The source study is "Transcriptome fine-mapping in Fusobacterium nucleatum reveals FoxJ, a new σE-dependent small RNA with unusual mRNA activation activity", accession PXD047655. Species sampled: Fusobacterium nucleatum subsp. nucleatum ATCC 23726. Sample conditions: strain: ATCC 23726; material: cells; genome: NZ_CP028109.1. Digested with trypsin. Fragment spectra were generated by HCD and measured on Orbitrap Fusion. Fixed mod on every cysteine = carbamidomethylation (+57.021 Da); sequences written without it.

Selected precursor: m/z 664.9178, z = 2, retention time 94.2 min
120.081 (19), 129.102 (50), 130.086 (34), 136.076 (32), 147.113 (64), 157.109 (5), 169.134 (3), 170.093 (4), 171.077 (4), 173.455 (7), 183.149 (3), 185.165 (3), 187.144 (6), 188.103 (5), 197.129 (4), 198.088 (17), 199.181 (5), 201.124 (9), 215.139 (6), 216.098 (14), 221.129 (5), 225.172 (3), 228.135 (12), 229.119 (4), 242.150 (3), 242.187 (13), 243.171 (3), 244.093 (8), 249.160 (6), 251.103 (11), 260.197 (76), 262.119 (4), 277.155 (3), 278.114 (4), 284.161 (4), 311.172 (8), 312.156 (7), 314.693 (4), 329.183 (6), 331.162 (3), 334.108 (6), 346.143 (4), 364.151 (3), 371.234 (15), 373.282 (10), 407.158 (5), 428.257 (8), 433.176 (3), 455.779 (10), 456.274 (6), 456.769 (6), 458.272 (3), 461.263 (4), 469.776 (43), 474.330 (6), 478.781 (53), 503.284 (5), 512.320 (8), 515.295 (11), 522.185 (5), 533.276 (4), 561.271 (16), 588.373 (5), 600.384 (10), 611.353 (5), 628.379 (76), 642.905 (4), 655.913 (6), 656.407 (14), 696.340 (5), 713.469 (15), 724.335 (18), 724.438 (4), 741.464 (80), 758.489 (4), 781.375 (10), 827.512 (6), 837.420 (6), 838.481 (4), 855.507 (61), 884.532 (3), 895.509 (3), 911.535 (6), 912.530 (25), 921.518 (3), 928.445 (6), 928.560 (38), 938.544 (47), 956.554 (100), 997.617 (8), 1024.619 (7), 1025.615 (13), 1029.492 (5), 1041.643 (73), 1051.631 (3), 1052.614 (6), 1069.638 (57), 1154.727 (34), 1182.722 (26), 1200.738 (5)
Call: RISTGLLNTILK
ID confidence: high, 99%
Elemental formula: C59H109N17O17
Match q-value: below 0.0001
From protein: GTPase Der (der, Q8RGV7)
Precursor neutral mass: 1327.821 Da
Stretches of unproven order: R1-T4
Peak labels:
y_1 147.113
y_2 260.197
y_3 373.282
y_4 474.330
y_5 588.373
b_4 458.272
b_5 515.295
b_6 628.379
b_6++ 314.693
b_7 741.464
b_7++ 371.234
b_8 855.507
b_8++ 428.257
b_9 956.554
b_9++ 478.781
b_10 1069.638
b_11 1182.722
y_1-H2O 129.102
y_1-NH3 130.086
y_2-H2O 242.187
y_2-NH3 243.171
y_11-H2O 1154.727
b_6-NH3 611.353
b_7-NH3 724.438
b_8-NH3 838.481
b_9-H2O 938.544
b_9-H2O++ 469.776
b_10-H2O 1051.631
b_10-NH3 1052.614
a_6 600.384
a_7 713.469
a_8 827.512
a_9 928.560
a_10 1041.643
p-H2O++ 655.913
p-NH3++ 656.407
internal TI-CO 187.144
internal NT-CO 188.103
internal TI-H2O 197.129
internal NT-H2O 198.088
internal IS 201.124
internal TI 215.139
internal NT 216.098
internal LN 228.135
internal LNT-H2O 311.172
internal LNT 329.183
Further peaks fit a co-eluting peptide: KSDMVYLQTFDYNELK/3 at m/z 665.33, with b_3 331.162, y_4 503.284, b_5 561.271, b_6 724.335, y_6 781.375, b_7 837.420, y_7 928.445, y_8 1029.492